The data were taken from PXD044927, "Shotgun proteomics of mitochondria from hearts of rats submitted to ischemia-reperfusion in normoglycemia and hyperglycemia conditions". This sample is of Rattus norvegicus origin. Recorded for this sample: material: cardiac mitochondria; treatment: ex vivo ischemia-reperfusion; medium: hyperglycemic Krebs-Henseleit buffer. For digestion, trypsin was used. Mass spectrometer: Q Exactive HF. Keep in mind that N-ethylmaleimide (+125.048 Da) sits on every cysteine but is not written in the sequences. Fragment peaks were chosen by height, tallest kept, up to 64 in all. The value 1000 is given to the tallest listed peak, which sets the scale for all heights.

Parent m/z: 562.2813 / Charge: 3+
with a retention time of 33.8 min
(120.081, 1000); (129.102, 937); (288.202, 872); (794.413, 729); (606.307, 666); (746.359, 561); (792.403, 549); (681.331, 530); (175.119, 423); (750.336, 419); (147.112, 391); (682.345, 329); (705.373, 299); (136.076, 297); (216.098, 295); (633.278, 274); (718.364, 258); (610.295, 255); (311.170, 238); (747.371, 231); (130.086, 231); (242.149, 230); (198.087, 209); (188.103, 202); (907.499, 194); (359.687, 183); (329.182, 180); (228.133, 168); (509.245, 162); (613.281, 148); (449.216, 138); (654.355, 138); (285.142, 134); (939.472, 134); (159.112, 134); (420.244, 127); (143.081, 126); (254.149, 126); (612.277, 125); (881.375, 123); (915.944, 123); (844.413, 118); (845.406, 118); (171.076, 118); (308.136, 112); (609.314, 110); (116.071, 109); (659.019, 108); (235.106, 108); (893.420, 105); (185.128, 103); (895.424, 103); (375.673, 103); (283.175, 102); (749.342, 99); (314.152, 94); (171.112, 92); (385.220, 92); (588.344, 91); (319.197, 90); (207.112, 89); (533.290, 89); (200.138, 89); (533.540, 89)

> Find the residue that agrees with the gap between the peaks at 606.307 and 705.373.
The observed gap, 99.066, agrees with the residue mass of valine (V), 99.068.

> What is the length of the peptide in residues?
It has 17 residues.

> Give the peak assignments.
ion	m/z
imm. F	120.081
y1-H2O	129.102
y1-NH3	130.086
y1	147.112
y2-H2O	200.138
int GGL	228.133
b7-H2O++	308.136
y3	319.197
y4	420.244
y6	606.307
b7	633.278
y7	705.373
a8	718.364
b8	746.359
y8	792.403
b9	893.420
y9	939.472

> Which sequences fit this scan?
* TGRGM(+15.99)GGLFSVGETTAK (99%)
Probably mixed in: NTIIATGGYGR [z=2] - y1 175.119, b2 216.098, b3 329.182, y5 509.245, y6 610.295, y7 681.331, y8 794.413, y9 907.499